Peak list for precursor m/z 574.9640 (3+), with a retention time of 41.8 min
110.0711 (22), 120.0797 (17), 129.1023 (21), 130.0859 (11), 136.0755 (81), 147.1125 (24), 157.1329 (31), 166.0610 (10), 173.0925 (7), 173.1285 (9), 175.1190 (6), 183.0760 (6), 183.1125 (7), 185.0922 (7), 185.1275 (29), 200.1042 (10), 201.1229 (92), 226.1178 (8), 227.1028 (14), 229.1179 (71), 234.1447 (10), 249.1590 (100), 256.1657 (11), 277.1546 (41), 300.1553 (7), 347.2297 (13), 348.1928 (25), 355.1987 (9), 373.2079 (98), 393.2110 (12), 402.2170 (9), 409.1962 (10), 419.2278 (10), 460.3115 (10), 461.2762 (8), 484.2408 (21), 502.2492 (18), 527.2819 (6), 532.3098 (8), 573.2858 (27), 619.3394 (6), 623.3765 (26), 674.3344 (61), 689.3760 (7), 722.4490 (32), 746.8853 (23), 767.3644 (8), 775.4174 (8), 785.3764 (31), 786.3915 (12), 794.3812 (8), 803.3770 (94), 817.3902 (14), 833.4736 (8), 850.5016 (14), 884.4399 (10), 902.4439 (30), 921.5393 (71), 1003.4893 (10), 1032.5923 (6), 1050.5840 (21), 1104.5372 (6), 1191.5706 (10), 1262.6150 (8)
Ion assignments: 129.1023: y1-18 | 130.0859: y1-17 | 136.0755: imm. Y | 147.1125: y1 | 157.1329: internal IA-28 | 173.0925: internal TA | 173.1285: internal TV-28 | 183.1125: internal TV-18 | 185.1275: internal IA | 201.1229: internal TV | 227.1028: internal EP | 249.1590: a2 | 256.1657: internal AIA | 277.1546: b2 | 348.1928: b3 | 355.1987: y3-18 | 373.2079: y3 | 461.2762: b4 | 484.2408: y4-18 | 502.2492: y4 | 532.3098: b5 | 573.2858: y5 | 619.3394: b6 | 674.3344: y6 | 803.3770: y7 | 884.4399: y8-18 | 902.4439: y8 | 1003.4893: y9 | 1104.5372: y10 | 1191.5706: y11 | 1262.6150: y12
Shortlist:
1. YIAIASTTVETAEPEK (0.99)
Calculated mass: 1721.8723 Da
Share of listed intensity explained: 63%
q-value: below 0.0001
Species: Mus musculus
Observed mass: 1721.870 Da
Probably co-isolated: VEAQVYILSK, 2+, precursor 575.33. Ions: 229.1179: b2 | 234.1447: y2 | 300.1553: b3 | 347.2297: y3 | 460.3115: y4 | 527.2819: b5 | 623.3765: y5 | 850.5016: y7 | 921.5393: y8 | 1050.5840: y9

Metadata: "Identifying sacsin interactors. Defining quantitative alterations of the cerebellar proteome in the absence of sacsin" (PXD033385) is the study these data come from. Organisms in this study: Homo sapiens and Mus musculus. The protease here was trypsin. Fragmentation by HCD.